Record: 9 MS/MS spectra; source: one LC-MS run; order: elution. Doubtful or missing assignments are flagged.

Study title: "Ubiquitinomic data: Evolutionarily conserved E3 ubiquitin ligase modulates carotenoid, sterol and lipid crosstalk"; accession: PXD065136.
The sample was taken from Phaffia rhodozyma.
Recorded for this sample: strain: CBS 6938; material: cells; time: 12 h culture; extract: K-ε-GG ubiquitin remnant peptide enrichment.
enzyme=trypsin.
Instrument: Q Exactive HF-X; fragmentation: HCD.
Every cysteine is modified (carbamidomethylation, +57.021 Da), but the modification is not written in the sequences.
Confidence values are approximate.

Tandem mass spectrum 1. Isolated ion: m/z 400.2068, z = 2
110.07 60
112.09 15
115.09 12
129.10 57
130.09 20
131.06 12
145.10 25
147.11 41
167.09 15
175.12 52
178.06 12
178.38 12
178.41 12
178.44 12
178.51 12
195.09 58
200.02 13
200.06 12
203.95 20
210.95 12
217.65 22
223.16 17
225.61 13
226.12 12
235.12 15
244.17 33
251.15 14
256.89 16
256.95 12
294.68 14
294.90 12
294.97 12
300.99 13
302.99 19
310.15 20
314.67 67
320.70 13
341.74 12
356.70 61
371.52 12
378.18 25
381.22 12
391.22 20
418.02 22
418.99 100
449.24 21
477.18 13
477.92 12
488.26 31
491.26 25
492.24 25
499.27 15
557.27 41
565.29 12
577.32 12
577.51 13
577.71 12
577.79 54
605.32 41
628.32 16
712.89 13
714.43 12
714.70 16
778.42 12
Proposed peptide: none found

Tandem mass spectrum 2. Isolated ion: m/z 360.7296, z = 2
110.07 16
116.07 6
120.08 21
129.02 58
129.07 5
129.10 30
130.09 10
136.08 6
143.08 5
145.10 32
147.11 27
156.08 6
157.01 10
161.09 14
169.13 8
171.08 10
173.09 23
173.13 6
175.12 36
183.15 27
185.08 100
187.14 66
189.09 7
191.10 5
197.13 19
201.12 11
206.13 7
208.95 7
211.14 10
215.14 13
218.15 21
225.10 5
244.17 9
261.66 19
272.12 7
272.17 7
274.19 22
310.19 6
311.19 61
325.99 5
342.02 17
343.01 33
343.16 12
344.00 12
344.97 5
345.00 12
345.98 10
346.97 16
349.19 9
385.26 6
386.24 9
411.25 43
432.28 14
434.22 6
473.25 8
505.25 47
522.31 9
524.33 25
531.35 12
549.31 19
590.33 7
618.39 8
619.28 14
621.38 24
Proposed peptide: not identified

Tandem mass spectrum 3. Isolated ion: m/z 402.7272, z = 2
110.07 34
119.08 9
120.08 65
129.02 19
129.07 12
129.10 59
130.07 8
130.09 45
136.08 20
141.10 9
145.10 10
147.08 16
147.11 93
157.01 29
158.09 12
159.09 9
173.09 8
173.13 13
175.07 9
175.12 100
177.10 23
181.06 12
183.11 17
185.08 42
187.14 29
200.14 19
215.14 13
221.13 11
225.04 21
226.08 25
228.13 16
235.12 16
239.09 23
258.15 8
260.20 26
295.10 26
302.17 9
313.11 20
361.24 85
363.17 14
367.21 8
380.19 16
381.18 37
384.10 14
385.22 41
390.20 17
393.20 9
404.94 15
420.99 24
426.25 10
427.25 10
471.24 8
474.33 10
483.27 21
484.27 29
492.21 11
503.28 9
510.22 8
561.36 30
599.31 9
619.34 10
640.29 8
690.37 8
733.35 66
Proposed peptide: ENSITIK - 0.95
Modifications: none
Share of listed intensity explained: 28%
Bonds covered: 5 of 6
Peak identities: 129.10 y1-H2O; 130.09 y1-NH3; 147.11 y1; 226.08 b2-H2O; 260.20 y2; 302.17 int(SIT); 313.11 b3-H2O; 361.24 y3; 474.33 y4; 561.36 y5

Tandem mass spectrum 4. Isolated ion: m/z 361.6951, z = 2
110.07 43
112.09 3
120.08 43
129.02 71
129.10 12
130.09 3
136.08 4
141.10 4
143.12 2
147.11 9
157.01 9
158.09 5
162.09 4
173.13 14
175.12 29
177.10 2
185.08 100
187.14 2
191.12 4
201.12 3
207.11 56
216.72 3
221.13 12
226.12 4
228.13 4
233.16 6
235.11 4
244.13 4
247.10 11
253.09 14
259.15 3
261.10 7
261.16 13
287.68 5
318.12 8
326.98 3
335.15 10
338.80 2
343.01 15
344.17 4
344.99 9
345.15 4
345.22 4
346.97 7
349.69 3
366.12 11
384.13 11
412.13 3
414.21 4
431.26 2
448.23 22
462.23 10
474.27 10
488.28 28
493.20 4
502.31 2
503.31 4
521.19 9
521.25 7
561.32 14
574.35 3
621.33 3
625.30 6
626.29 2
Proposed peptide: SFGGINK - 0.50; or other - 0.50
Peak identities: 120.08 imm. F; 129.10 y1-H2O; 130.09 y1-NH3; 147.11 y1; 207.11 a2; 228.13 int(GGI); 235.11 b2; 244.13 y2-NH3; 261.16 y2; 431.26 y4; 462.23 b5; 488.28 y5
Probable co-eluting peptide: HDMHLICR/3 at m/z 361.17, with 175.12 y1; 253.09 b2; 335.15 y2; 384.13 b3; 448.23 y3; 521.19 b4; 561.32 y4

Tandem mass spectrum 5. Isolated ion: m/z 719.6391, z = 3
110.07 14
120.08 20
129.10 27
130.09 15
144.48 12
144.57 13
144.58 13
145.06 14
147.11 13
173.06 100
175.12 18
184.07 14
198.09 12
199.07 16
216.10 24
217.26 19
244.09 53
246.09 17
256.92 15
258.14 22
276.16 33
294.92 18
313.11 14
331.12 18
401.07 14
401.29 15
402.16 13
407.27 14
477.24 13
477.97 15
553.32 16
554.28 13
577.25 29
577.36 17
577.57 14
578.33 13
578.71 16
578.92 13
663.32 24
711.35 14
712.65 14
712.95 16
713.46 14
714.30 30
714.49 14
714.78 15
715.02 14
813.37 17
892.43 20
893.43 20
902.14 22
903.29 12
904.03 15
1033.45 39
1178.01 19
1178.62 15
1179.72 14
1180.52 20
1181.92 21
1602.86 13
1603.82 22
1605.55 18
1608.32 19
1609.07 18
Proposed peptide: DGASSGTTNDAFGYVHGEDEK - 0.99
Modifications: none
Share of listed intensity explained: 42%
Bonds covered: 10 of 20
Peak identities: 110.07 imm. H; 120.08 imm. F; 129.10 y1-H2O; 130.09 y1-NH3; 145.06 a2; 147.11 y1; 173.06 b2; 216.10 a3; 244.09 b3; 258.14 y2-H2O; 276.16 y2; 313.11 b4-H2O; 331.12 b4; 402.16 int(TNDA); 577.25 y5; 714.30 y6; 813.37 y7; 1033.45 y9; 1180.52 y10

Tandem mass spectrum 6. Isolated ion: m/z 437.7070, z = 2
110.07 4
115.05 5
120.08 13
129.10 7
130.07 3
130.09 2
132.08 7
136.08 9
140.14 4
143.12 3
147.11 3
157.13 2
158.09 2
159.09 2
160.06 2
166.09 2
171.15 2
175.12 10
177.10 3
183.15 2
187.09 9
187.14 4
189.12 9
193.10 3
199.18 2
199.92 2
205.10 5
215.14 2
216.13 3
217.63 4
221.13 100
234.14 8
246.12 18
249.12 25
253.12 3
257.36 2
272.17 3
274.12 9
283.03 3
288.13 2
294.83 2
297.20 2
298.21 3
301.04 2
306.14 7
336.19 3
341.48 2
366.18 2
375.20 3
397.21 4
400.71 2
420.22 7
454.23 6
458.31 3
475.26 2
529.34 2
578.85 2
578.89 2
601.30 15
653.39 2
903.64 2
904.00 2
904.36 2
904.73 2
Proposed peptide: SWFGYSK - 0.90
Modifications: none
Share of listed intensity explained: 26%
Bonds covered: 5 of 6
Peak identities: 120.08 imm. F; 129.10 y1-H2O; 130.09 y1-NH3; 136.08 imm. Y; 147.11 y1; 159.09 imm. W; 216.13 y2-H2O; 234.14 y2; 246.12 a2; 274.12 b2; 397.21 y3; 454.23 y4; 601.30 y5

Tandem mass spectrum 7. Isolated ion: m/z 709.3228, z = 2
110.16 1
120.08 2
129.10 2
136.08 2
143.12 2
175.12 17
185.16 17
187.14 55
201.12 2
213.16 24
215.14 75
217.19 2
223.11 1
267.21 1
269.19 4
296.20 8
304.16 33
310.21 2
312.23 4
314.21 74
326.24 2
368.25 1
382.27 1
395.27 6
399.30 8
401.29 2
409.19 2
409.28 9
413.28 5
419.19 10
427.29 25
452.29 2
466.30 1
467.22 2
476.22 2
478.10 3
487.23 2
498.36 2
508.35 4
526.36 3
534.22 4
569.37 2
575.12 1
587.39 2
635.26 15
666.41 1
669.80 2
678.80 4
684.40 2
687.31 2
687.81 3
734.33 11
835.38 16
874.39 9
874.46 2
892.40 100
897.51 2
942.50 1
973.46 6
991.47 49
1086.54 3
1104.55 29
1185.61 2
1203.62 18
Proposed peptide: unknown
A peptide near this m/z would explain some peaks: TIVLVGTVTDDER/2 at m/z 709.38, with 175.12 y1; 215.14 b2; 304.16 y2; 314.21 b3; 419.19 y3; 427.29 b4; 526.36 b5; 534.22 y4; 635.26 y5; 734.33 y6; 835.38 y7; 892.40 y8; 991.47 y9; 1104.55 y10; 1203.62 y11

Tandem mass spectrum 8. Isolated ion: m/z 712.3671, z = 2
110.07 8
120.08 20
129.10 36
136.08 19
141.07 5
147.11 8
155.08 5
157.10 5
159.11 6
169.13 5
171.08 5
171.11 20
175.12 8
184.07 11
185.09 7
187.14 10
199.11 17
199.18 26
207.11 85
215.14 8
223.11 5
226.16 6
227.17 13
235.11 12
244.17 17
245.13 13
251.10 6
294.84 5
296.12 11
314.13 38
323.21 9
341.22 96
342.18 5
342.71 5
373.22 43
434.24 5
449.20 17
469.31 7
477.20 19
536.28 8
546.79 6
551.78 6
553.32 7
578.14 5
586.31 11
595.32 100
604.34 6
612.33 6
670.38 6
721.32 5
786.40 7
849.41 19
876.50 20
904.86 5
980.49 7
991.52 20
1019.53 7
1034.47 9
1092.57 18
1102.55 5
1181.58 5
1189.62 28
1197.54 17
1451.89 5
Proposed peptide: unassigned

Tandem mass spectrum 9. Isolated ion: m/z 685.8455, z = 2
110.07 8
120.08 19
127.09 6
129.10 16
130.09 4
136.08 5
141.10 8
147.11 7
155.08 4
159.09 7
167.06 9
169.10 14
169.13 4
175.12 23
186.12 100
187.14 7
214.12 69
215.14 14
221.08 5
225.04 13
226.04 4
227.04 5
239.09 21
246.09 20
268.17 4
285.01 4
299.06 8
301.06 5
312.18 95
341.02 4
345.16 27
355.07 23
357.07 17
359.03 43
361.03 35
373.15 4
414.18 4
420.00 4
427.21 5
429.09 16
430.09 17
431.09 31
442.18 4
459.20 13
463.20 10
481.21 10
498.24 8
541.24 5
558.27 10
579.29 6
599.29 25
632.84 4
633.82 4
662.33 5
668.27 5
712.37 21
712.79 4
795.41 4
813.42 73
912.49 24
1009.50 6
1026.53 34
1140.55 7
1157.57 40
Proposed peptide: unknown